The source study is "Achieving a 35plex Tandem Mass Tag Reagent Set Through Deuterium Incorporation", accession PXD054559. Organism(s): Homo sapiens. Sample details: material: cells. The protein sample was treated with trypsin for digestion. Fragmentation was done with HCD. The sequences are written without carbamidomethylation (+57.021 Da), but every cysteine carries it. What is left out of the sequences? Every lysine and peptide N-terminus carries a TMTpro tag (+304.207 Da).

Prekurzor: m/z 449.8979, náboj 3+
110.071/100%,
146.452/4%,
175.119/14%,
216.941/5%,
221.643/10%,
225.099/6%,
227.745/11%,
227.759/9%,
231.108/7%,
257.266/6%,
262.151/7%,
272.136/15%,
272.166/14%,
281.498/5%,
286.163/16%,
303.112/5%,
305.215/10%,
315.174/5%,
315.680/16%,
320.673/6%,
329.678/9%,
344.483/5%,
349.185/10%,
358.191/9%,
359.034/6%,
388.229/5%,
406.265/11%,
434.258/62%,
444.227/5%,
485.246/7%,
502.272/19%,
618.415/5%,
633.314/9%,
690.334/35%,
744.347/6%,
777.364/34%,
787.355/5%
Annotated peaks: immonium H (110.071); b_1 (434.258); y_6 (690.334); y_7 (777.364); y_4 (502.272); b_2^2 (286.163); y_2-NH3 (272.136); y_1 (175.119); a_1 (406.265); b_4-H2O^2 (349.185); tag ion (305.215); b_3^2 (329.678); b_4^2 (358.191); y_5 (633.314); y_4-NH3 (485.246); internal HS (225.099); b_3-H2O^2 (320.673); internal GMN (303.112); y_3 (388.229); precursor-NH3^3 (444.227)
Plausible peptides:
1. EHSGMNVNR | firm, 99%
PTMs: only the fixed ones
Elemental formula: C48[13C]7H91N17[15N]2O18S
Calculated mass: 1346.6686 Da
Mass error: +2.4 ppm
Matched intensity: 75%
Backbone bonds with an ion: 7 of 8
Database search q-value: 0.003
Source protein: RNA-binding protein 6 (RBM6, P78332)
Position in protein: 304-312